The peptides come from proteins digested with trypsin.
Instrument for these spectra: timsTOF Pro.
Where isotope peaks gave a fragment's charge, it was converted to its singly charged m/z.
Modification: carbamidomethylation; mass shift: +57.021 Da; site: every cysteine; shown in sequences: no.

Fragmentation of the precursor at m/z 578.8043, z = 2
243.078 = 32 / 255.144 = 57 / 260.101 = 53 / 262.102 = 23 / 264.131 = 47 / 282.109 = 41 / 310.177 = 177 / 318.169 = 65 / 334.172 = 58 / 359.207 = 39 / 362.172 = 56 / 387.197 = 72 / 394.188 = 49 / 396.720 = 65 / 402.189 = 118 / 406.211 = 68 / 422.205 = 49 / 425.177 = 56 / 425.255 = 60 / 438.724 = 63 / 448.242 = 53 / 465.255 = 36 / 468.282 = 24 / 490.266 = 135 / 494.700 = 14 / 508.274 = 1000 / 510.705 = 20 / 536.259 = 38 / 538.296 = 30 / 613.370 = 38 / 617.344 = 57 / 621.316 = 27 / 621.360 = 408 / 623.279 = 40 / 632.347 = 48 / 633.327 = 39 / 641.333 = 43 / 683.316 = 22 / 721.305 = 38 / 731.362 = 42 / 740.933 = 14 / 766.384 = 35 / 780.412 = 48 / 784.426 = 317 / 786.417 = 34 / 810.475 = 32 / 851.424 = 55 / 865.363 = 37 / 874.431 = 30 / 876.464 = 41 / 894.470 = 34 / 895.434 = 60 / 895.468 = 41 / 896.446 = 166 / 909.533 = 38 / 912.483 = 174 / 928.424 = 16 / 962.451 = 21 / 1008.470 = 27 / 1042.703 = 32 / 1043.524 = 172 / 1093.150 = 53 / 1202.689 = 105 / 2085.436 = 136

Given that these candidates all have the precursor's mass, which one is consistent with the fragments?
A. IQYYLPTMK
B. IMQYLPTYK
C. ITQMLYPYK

B.

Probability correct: 99%
Annotated peaks: 310.177 (y2), 362.172 (int(PTY)), 490.266 (y4-H2O), 508.274 (y4), 536.259 (b4), 621.360 (y5), 784.426 (y6), 894.470 (y7-H2O), 895.468 (y7-NH3), 912.483 (y7), 1043.524 (y8)